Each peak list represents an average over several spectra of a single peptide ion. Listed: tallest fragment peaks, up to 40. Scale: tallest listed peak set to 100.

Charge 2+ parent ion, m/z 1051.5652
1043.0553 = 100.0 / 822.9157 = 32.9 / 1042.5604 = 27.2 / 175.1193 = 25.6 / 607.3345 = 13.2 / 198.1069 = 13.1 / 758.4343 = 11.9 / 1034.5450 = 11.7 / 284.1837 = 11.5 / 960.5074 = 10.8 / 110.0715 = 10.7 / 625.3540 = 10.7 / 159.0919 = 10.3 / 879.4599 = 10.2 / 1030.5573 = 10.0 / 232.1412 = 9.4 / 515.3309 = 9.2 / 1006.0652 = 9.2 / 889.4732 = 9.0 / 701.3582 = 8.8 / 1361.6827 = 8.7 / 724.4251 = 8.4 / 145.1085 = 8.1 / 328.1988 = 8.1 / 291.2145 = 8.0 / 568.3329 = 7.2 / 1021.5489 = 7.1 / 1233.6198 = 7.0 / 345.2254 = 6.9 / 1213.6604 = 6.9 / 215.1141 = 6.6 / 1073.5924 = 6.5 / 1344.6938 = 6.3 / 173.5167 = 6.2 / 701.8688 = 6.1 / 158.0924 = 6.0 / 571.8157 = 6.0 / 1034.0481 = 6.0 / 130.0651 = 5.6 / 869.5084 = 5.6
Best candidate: [iTRAQ4plex]-RLGNGVQC[Carbamidomethyl]LAMGWGLLGR, secure, 99%
Modifications: an iTRAQ 4-plex tag on the N-terminus and carbamidomethylation on C8; Formula: C88[13C]3H152N29[15N]O23S2; Intensity explained: 80%
Peak assignments:
y1: 175.1193
y2: 232.1412
y3: 345.2254
y5: 515.3309
y7: 758.4343
y8: 889.4732
y9: 960.5074
y10: 1073.5924
y11: 1233.6198
y12: 1361.6827
b7: 869.5084
b9^2: 571.8157
b10: 1213.6604
b10^2: 607.3345
b11: 1344.6938
b12^2: 701.3582
b14^2: 822.9157
b15^2: 879.4599
y1-17: 158.0924
y2-17: 215.1141
y3-17: 328.1988
b4-17: 568.3329
b5-17: 625.3540
b6-17: 724.4251
precursor-18^2: 1042.5604
precursor-17^2: 1043.0553
immonium W: 159.0919
cleaved tag: 145.1085
b12^2 13C: 701.8688

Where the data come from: Origin (species): Plasmodium falciparum. These are HCD spectra.